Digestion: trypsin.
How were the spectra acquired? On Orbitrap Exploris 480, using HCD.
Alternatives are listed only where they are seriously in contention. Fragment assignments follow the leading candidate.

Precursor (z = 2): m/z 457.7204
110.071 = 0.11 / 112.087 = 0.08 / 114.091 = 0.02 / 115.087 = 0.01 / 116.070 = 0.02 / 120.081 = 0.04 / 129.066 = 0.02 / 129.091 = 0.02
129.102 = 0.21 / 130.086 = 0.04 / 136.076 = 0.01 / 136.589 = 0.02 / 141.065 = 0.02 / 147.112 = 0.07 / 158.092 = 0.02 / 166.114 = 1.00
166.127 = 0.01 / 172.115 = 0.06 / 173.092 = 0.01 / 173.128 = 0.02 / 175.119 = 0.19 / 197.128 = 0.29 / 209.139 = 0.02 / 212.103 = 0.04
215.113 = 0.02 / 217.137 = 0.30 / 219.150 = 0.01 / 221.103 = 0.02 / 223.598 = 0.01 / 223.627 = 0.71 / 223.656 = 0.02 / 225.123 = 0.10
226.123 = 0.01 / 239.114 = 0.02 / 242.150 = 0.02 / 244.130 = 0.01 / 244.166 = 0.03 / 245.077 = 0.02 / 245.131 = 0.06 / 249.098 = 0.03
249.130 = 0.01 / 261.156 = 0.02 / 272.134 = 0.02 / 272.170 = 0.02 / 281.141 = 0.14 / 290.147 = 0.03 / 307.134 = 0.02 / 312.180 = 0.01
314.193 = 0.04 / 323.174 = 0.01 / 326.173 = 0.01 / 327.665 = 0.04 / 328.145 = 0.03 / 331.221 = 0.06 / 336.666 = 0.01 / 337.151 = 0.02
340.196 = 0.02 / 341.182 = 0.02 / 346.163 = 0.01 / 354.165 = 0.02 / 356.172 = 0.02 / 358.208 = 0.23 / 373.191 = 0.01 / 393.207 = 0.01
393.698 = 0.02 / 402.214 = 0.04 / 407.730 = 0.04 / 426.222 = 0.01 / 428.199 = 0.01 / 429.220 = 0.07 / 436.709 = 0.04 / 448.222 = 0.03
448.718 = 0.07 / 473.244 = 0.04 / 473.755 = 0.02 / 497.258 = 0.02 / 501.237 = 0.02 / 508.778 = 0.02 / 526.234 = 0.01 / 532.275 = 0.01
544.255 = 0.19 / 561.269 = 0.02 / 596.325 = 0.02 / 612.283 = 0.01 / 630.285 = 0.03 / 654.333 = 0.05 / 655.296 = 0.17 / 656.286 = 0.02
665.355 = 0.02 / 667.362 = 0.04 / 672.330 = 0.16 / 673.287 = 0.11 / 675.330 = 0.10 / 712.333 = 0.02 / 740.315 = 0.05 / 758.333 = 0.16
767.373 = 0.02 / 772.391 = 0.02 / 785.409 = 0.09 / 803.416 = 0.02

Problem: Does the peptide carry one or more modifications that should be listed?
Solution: Yes, the peptide has cyclisation to pyroglutamate on the N-terminus.

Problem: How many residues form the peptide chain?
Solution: Peptide length = 7 residues.

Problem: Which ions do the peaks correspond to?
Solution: y1 175.119; y2 331.221; y4 561.269; y4 2+ 281.141; b2 225.123; b3 354.165; b6 740.315; y1-NH3 158.092; y2-NH3 314.193; y3-NH3 429.220; y4-NH3 544.255; y4-H2O 2+ 272.134; y5-NH3 673.287; y5-NH3 2+ 337.151; y6-NH3 2+ 393.698; a2 197.128; a3 326.173; precursor-H2O 2+ 448.718; Imm-R-NH3 112.087

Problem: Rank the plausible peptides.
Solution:
1) (-17.03)-QLEDDRR, 95%

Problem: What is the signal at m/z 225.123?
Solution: What appears at m/z 225.123 is b2, namely the first 2 residues (QL), charge 1+.